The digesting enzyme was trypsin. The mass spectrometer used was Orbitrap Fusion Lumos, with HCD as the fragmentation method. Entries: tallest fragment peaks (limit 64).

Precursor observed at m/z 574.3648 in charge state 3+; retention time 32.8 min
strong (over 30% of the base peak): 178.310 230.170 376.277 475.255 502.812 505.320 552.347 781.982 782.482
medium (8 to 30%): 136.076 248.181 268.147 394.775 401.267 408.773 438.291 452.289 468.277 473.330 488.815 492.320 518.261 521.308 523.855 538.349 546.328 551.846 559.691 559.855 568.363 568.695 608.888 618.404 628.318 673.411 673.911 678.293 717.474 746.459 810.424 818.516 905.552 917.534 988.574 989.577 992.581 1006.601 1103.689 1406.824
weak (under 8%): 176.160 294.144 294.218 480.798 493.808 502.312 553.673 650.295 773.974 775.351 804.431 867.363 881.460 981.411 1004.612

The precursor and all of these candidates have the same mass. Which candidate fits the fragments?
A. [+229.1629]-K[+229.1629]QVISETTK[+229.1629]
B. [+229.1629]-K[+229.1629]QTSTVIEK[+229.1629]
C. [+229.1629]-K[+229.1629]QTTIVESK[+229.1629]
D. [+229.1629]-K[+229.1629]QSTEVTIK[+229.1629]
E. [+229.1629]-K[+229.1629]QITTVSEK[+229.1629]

The answer is B.

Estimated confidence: 99%
Marked peaks:
230.17: tag ion
502.81: b5^2
552.35: b6^2
376.28: y1
505.32: y2
989.58: y7-17
618.40: y3
568.70: precursor-17^3
608.89: b7^2
452.29: b4^2
673.91: b8^2+i
568.36: precursor-18^3
717.47: y4
818.52: y5
673.41: b8^2
408.77: b3^2
905.55: y6
1103.69: b6
1006.60: y7
294.22: b1^2
1004.61: b5
493.81: b5-18^2